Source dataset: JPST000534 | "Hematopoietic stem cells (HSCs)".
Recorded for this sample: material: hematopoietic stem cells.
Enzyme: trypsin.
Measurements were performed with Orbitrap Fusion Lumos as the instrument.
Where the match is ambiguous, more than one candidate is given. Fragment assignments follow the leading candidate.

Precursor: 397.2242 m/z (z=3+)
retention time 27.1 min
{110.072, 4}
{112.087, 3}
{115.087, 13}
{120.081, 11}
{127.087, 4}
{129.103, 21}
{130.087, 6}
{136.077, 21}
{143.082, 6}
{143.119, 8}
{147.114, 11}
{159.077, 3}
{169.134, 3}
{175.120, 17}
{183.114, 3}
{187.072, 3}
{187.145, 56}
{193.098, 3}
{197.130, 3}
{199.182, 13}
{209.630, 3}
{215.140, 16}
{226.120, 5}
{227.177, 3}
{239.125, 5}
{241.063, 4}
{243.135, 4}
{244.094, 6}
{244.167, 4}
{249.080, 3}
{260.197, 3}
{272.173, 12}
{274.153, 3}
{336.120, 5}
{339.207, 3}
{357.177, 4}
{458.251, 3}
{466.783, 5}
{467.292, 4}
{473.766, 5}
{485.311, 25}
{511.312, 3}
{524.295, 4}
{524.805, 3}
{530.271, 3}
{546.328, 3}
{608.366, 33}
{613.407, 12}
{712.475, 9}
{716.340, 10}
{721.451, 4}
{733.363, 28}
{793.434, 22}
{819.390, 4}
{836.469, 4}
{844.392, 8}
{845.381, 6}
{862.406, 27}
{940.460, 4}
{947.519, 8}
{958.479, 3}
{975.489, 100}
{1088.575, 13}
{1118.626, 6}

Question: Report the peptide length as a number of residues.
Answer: 11 amino acid residues.

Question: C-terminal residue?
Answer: Lysine, written K.

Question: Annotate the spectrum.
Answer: y1 (147.114), y2 (260.197), y4 (485.311), y5 (613.407), y6 (712.475), y8++ (466.783), y9++ (524.295), y10 (1118.626), b2 (143.082), y1-H2O (129.103), y1-NH3 (130.087), a2 (115.087), imm Y (136.077)

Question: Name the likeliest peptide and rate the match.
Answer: AADGYVKPQIK
Match probability: 0.99

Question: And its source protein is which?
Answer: Signal transducer and activator of transcription 5B (Stat5b, P42232), residues 695 to 705.

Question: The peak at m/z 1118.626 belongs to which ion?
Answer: m/z 1118.626 is labelled y10, which refers to the last 10 residues (ADGYVKPQIK), charge 1+.